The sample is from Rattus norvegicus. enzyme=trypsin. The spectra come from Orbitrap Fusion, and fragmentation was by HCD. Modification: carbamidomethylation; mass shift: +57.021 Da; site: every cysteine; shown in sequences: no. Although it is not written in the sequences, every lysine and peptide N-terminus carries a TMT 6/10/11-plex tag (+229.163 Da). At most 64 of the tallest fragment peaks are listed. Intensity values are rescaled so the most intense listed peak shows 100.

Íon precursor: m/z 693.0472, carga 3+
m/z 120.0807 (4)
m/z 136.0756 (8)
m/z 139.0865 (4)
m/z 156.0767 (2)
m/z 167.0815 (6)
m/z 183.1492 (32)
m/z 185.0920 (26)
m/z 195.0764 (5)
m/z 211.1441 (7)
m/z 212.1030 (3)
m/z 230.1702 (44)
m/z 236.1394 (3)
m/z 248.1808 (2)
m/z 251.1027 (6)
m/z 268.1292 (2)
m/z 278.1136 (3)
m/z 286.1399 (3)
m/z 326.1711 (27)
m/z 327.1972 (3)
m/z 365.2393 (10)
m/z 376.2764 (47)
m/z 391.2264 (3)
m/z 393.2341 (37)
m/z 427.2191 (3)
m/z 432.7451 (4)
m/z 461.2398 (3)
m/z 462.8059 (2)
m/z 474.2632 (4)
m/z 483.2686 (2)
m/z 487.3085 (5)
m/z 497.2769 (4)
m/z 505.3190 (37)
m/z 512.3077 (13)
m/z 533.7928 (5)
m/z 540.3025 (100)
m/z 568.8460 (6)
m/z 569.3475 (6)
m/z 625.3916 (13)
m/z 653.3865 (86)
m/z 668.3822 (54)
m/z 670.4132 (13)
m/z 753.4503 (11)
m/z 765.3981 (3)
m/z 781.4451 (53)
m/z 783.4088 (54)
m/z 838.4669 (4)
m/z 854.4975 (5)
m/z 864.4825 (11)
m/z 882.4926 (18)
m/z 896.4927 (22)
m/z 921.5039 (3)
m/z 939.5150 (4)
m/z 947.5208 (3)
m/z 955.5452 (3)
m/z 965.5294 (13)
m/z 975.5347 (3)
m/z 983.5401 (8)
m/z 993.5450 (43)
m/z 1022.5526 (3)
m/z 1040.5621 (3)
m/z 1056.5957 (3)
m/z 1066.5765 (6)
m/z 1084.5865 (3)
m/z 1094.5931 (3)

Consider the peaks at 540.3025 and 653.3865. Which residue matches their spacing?
Observed difference: 113.0840. Matching residue: leucine or isoleucine (L/I). Residue mass: 113.0841.

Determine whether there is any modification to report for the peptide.
Negative.

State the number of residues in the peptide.
Residue count: 13.

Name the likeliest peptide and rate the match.
1) YFLQTTTPLDYEK (prob. 99%)

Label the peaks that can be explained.
ion	m/z
b2	540.3025
b3	653.3865
y3	668.3822
y4	783.4088
b4	781.4451
y1	376.2764
tag ion	230.1702
y6	993.5450
b1	393.2341
y2	505.3190
int PL-CO	183.1492
int PLD	326.1711
y5	896.4927
b5	882.4926
b6-H2O	965.5294
a2	512.3077
a3	625.3916
b5-H2O	864.4825
a4	753.4503
a1	365.2393
imm. Y	136.0756
b6	983.5401
int PL	211.1441
b7-H2O	1066.5765
a5	854.4975
y2-H2O	487.3085
y6^2+	497.2769
imm. F	120.0807
a6	955.5452
b7	1084.5865
y7	1094.5931
y4-H2O	765.3981
a7	1056.5957
int TPLD	427.2191
y6-H2O	975.5347

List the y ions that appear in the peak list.
y1, y2, y3, y4, y5, y6 and y7.